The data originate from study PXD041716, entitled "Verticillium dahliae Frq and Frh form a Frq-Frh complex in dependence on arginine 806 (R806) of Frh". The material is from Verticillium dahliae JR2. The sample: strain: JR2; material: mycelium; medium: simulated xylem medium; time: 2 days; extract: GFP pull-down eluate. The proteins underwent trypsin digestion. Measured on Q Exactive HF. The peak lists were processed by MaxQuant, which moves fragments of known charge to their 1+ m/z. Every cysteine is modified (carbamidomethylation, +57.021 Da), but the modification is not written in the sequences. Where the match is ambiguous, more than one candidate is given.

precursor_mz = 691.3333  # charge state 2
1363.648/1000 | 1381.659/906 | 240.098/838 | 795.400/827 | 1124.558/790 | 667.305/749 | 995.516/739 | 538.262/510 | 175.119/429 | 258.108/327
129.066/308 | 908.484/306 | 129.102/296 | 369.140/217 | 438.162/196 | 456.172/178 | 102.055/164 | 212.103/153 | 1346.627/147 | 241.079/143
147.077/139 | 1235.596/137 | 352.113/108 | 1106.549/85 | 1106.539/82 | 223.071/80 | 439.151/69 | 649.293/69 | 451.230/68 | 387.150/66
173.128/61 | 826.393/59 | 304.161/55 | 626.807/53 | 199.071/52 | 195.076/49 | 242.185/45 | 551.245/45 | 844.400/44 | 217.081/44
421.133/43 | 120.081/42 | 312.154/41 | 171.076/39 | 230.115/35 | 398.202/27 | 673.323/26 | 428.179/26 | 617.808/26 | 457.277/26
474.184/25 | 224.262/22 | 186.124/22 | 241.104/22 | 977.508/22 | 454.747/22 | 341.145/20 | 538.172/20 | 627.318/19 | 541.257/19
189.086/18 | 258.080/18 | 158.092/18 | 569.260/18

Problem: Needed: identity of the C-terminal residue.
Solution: Arginine [R].

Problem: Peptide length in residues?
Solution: Peptide length = 11 residues.

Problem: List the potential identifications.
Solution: EQESLKESFER - high

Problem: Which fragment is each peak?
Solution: 1381.659 -> parent | 240.098 -> b2-18 | 795.400 -> y6 | 1124.558 -> y9 | 667.305 -> y5 | 995.516 -> y8 | 538.262 -> y4 | 175.119 -> y1 | 258.108 -> b2 | 908.484 -> y7 | 369.140 -> b3-18 | 456.172 -> b4-18 | 102.055 -> a1 | 241.079 -> b2-17 | 1235.596 -> y10-17 | 1106.549 -> y9-18 | 649.293 -> y5-18 | 451.230 -> y3 | 387.150 -> b3 | 826.393 -> b7-18 | 304.161 -> y2 | 626.807 -> y10^2+ | 199.071 -> internal ES-18 | 242.185 -> internal LK | 844.400 -> b7 | 217.081 -> internal ES | 120.081 -> imm(F) | 230.115 -> a2 | 398.202 -> y6^2+ | 617.808 -> y10-18^2+ | 474.184 -> b4 | 977.508 -> y8-18 | 454.747 -> y7^2+ | 189.086 -> internal ES-28 | 158.092 -> y1-17 | 569.260 -> b5-18

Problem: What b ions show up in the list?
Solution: b2, b3, b4 and b7.